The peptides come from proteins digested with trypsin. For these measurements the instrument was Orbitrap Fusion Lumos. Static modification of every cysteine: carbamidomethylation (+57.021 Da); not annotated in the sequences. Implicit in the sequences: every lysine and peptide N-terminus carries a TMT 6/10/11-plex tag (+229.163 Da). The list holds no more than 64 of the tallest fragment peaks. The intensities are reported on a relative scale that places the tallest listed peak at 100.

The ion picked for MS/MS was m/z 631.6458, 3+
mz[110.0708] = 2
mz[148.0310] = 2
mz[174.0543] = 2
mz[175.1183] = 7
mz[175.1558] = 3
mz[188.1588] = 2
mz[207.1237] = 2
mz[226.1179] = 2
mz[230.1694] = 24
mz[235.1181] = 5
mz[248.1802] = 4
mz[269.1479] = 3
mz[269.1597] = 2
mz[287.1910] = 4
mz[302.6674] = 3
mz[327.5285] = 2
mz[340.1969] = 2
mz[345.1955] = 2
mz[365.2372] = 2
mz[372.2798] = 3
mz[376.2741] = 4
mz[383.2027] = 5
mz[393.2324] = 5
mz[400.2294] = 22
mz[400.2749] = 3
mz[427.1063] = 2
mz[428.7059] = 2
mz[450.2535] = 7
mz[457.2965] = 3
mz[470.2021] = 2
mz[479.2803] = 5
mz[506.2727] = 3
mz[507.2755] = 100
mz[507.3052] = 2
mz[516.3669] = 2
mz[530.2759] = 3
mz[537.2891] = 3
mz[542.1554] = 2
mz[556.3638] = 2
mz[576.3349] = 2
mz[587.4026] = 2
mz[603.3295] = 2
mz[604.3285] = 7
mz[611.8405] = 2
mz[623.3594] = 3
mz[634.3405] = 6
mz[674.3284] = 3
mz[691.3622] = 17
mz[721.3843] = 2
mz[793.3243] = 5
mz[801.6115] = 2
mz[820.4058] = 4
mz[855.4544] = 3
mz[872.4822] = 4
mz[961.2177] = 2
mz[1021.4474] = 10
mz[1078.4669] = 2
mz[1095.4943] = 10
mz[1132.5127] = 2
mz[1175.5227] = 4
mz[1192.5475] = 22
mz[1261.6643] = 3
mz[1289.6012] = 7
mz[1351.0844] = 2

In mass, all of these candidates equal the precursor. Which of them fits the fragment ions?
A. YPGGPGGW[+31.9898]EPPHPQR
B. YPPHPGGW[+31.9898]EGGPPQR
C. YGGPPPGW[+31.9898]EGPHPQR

C, which is YGGPPPGW[+31.9898]EGPHPQR.

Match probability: 90%
Fragment assignments:
110.0708,H immonium
175.1183,y(1)
207.1237,PH-CO internal
226.1179,PQ internal
230.1694,intact tag
235.1181,PH internal
269.1479,y(4)++
365.2372,a(1)
383.2027,y(3)-NH3
393.2324,b(1)
400.2294,y(3)
450.2535,b(2)
470.2021,PPGW[+31.9898] internal
479.2803,a(3)
507.2755,b(3)
537.2891,y(4)
576.3349,a(4)
604.3285,b(4)
634.3405,y(5)
691.3622,y(6)
820.4058,y(7)
855.4544,b(7)
1021.4474,y(8)-NH3
1078.4669,y(9)-NH3
1095.4943,y(9)
1175.5227,y(10)-NH3
1192.5475,y(10)
1289.6012,y(11)